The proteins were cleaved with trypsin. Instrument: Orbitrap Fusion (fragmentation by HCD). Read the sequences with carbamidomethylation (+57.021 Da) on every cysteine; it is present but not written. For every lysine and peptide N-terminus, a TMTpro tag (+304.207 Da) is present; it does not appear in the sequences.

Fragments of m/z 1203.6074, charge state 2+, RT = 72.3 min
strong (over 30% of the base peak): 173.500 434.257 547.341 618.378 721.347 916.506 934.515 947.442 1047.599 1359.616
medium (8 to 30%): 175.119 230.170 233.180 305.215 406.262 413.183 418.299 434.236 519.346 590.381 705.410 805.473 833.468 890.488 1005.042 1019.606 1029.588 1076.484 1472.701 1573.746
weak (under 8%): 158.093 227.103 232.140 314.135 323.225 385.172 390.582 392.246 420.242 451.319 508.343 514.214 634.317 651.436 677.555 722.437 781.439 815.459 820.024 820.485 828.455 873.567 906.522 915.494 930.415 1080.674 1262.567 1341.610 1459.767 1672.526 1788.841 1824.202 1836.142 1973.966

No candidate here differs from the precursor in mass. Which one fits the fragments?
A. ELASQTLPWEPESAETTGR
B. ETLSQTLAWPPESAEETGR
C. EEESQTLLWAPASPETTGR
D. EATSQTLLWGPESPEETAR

Candidate A.

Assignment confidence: 0.99
Peaks accounted for: y1-NH3 = 158.093, y1 = 175.119, internal-EP = 227.103, y2 = 232.140, cleaved tag = 305.215, internal-PES = 314.135, internal-PESA = 385.172, a1 = 406.262, internal-PWE = 413.183, y4 = 434.236, b1 = 434.257, internal-PESAE = 514.214, a2 = 519.346, b2 = 547.341, a3 = 590.381, b3 = 618.378, y6 = 634.317, b4 = 705.410, y7 = 721.347, a5 = 805.473, b5-H2O = 815.459, b5 = 833.468, a6 = 906.522, b6-H2O = 916.506, y9-NH3 = 930.415, b6 = 934.515, y9 = 947.442, a7 = 1019.606, b7-H2O = 1029.588, b7 = 1047.599, y10 = 1076.484, y11 = 1262.567, y12-H2O = 1341.610, y12 = 1359.616, b10 = 1459.767, y13 = 1472.701, y14 = 1573.746, y16 = 1788.841